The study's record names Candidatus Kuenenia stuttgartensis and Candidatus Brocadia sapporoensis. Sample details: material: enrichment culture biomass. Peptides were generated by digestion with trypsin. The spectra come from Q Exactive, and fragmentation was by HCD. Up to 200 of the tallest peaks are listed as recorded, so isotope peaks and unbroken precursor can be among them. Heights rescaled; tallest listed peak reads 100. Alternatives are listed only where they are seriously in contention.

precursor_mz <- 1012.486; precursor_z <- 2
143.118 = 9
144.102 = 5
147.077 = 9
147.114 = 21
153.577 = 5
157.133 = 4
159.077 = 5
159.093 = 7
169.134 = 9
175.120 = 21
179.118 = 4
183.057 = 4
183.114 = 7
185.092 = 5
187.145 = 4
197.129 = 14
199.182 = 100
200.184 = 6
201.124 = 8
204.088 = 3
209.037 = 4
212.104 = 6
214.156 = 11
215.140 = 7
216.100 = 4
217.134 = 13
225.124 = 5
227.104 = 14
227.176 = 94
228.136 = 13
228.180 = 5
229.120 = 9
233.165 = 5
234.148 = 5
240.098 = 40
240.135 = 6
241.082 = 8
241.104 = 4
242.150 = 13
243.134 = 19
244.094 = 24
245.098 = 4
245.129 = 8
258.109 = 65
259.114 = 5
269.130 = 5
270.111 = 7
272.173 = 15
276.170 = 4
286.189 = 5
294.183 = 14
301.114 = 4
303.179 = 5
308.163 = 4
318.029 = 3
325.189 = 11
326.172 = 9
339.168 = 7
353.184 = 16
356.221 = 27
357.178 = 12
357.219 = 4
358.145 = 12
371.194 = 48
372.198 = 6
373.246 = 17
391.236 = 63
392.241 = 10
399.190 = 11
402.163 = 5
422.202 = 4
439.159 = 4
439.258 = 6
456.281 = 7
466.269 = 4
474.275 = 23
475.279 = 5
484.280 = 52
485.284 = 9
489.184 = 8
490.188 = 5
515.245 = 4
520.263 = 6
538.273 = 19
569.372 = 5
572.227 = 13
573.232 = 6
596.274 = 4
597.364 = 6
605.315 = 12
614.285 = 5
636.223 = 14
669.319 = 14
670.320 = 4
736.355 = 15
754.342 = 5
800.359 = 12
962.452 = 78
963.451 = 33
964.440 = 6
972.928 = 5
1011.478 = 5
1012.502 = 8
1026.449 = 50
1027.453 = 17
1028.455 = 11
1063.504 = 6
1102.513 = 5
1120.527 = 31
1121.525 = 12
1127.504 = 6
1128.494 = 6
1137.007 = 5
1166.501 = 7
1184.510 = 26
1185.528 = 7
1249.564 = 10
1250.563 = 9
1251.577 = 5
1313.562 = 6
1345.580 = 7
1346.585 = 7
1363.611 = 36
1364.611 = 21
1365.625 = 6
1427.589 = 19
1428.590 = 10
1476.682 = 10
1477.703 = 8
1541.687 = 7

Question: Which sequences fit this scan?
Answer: {"IIEQINEGTPEMMM(ox)PFK": "very strong"}

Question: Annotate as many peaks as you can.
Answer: 147.114 is y1, 294.183 is y2, 391.236 is y3, 538.273 is y4, 669.319 is y5, 800.359 is y6, 1026.449 is y8, 1127.504 is y9, 1184.510 is y10, 1313.562 is y11, 1427.589 is y12, 227.176 is b2, 356.221 is b3, 484.280 is b4, 597.364 is b5, 276.170 is y2-H2O, 474.275 is y4-CH4SO, 520.263 is y4-H2O, 605.315 is y5-CH4SO, 736.355 is y6-CH4SO, 962.452 is y8-CH4SO, 1063.504 is y9-CH4SO, 1120.527 is y10-CH4SO, 1166.501 is y10-H2O, 1249.564 is y11-CH4SO, 1363.611 is y12-CH4SO, 466.269 is b4-H2O, 199.182 is a2, 456.281 is a4, 569.372 is a5, 301.114 is int. NEG, 339.168 is int. INE-H2O, 353.184 is int. IEQ-H2O, 357.178 is int. INE, 358.145 is int. PEM, 371.194 is int. IEQ, 402.163 is int. NEGT, 489.184 is int. PEMM, 636.223 is int. PEMMM(ox), 200.184 is a2 isotope, 228.180 is b2 isotope, 372.198 is int. IEQ isotope, 392.241 is y3 isotope, 475.279 is y4-CH4SO isotope, 485.284 is b4 isotope, 490.188 is int. PEMM isotope, 670.320 is y5 isotope, 963.451 is y8-CH4SO isotope, 1027.453 is y8 isotope, 1028.455 is y8 2nd isotope, 1121.525 is y10-CH4SO isotope, 1250.563 is y11-CH4SO isotope, 1251.577 is y11-CH4SO 2nd isotope, 1364.611 is y12-CH4SO isotope, 1365.625 is y12-CH4SO 2nd isotope, 1428.590 is y12 isotope